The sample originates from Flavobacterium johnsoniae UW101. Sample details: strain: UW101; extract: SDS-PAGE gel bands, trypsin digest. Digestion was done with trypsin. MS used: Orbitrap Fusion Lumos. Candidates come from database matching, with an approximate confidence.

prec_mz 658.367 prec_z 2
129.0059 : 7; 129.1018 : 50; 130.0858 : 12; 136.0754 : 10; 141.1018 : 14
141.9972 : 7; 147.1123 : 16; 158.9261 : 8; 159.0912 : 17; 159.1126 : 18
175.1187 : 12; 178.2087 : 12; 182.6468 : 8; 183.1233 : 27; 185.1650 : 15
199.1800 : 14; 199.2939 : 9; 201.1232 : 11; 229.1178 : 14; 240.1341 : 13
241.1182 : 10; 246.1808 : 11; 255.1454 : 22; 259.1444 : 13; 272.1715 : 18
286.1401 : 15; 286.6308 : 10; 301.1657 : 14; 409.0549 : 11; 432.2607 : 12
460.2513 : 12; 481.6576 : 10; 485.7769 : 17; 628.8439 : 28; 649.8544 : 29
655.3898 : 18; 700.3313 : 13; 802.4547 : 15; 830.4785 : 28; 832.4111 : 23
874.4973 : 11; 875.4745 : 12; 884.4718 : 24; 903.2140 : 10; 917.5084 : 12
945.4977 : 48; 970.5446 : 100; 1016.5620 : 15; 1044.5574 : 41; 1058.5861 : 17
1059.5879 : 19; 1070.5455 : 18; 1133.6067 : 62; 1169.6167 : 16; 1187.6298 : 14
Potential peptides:
* KEIDGLIDWVK: very high, 99%
Modifications: none
Elemental formula: C61H98N14O18
Share of listed intensity explained: 35%
Cleavages seen: 7 of 10
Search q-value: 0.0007
Taxon: Flavobacterium johnsoniae
Observed mass: 1314.719 Da
Order not shown by the fragments: G5-D8
Matched peaks:
* 129.10 = y1-H2O
* 130.09 = y1-NH3
* 147.11 = y1
* 159.09 = immonium W
* 240.13 = b2-H2O
* 241.12 = b2-NH3
* 246.18 = y2
* 286.14 = int(IDG)
* 432.26 = y3
* 649.85 = p-NH3²⁺
* 830.48 = y7
* 884.47 = b8
* 945.50 = y8
* 1058.59 = y9
* 1059.59 = y9 isotope
* 1070.55 = b9
* 1169.62 = b10
* 1187.63 = y10